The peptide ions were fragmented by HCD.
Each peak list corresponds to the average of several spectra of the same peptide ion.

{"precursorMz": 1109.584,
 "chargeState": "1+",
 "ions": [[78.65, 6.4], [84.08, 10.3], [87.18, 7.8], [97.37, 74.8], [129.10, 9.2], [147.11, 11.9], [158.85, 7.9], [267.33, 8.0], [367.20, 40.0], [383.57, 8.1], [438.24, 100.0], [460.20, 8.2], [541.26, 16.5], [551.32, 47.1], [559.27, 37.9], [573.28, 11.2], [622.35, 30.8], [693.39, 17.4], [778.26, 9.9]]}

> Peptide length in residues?
The peptide has 11 residues.

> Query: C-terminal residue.
Lysine (K)

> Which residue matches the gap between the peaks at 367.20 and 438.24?
A gap of 71.04 fits alanine (A), residue mass 71.04.

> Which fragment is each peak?
imm K-17 at 84.08; y1-18 at 129.10; y1 at 147.11; y3 at 367.20; y4 at 438.24; b6-18 at 541.26; y5 at 551.32; b6 at 559.27; y6 at 622.35; y7 at 693.39

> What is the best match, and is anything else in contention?
VTESAALAGYK
Chance of being right: 0.99
Other possibilities: nothing close

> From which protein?
Fructose-1,6-bisphosphatase 1 class 2 (glpX, P0A9C9), residues 12 to 22.